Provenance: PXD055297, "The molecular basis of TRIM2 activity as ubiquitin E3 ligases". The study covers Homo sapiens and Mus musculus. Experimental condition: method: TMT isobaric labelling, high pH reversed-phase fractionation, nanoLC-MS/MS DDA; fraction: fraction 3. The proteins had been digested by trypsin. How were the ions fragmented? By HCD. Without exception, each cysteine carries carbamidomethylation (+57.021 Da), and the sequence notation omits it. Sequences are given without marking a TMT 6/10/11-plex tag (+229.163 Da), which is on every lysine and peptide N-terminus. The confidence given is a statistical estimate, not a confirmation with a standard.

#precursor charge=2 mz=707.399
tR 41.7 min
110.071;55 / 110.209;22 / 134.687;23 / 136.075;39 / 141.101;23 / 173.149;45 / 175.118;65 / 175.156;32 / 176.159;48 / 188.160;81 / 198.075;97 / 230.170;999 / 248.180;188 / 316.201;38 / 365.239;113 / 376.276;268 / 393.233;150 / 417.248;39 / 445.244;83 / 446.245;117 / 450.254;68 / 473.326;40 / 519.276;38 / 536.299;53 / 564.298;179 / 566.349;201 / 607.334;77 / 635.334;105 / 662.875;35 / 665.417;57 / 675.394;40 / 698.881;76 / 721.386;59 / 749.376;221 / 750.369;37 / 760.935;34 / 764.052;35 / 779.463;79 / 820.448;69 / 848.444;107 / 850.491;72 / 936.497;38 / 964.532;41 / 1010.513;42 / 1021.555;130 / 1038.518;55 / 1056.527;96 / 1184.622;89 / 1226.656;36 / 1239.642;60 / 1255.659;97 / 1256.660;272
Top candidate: YGNANVW[+3.9949]K, probability 0.90
PTMs: oxidation to kynurenine on W7
Elemental formula: C59[13C]8H102N14[15N]2O17
Calculated mass: 1412.7818 Da
Explained intensity: 62%
Identified fragments:
230.170: tag ion
376.276: y1
749.376: b5
566.349: y2
564.298: b3
393.233: b1
1021.555: y7
365.239: a1
848.444: b6
635.334: b4
779.463: y4
607.334: a4
698.881: parent-NH3++
850.491: y5
820.448: a6
450.254: b2
721.386: a5
665.417: y3
1038.518: b7
536.299: a3
964.532: y6
136.075: immonium Y